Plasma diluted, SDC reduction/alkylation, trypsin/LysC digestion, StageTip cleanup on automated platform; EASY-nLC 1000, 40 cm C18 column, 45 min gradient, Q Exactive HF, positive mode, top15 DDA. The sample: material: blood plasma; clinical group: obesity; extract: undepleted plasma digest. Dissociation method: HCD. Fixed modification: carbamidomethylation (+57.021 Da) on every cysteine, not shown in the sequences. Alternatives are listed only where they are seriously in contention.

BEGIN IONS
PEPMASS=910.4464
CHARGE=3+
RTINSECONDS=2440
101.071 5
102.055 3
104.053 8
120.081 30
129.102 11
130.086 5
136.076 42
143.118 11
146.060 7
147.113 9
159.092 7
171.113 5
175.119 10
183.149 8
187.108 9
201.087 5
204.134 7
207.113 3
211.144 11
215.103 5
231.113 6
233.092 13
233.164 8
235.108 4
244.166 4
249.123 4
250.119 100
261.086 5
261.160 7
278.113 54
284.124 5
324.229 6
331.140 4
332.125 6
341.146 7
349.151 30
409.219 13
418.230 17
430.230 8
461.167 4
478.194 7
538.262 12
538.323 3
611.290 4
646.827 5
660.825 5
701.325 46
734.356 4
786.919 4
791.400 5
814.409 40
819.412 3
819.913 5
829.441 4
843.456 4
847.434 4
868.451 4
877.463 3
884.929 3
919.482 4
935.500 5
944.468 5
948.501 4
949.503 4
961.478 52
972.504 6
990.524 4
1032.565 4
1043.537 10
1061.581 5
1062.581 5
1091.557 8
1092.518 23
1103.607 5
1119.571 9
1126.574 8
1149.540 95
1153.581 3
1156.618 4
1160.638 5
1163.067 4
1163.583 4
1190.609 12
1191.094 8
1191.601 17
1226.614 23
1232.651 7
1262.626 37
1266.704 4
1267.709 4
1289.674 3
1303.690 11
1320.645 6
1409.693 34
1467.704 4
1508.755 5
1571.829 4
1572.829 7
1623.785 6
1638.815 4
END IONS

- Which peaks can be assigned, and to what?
  int. NY-CO 250.119
y9 1149.540
int. NY 278.113
y7 961.478
y5 701.325
imm. Y 136.076
y6 814.409
y10 1262.626
y11 1409.693
imm. F 120.081
int. NYA 349.151
y8 1092.518
y3 409.219
y4 538.262
int. LG-CO 143.118
y1 175.119
int. DV-CO 187.108
imm. M 104.053
int. FL-CO 233.164
int. NYAE 478.194
int. FL 261.160
y13 1623.785
y12 1508.755
b14 2+ isotope 819.913
int. LG 171.113
int. DV 215.103
int. AE 201.087
b12 1467.704
int. YA 235.108
b12 2+ 734.356
b14 2+ 819.412
imm. E 102.055
int. YA-CO 207.113
b15 2+ 884.929

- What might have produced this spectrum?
  (ac)-VCKNYAEAKDVFLGMFLYEYAR (0.95)

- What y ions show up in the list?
  y1, y3, y4, y5, y6, y7, y8, y9, y10, y11, y12 and y13.

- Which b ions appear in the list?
  b12, b14 and b15.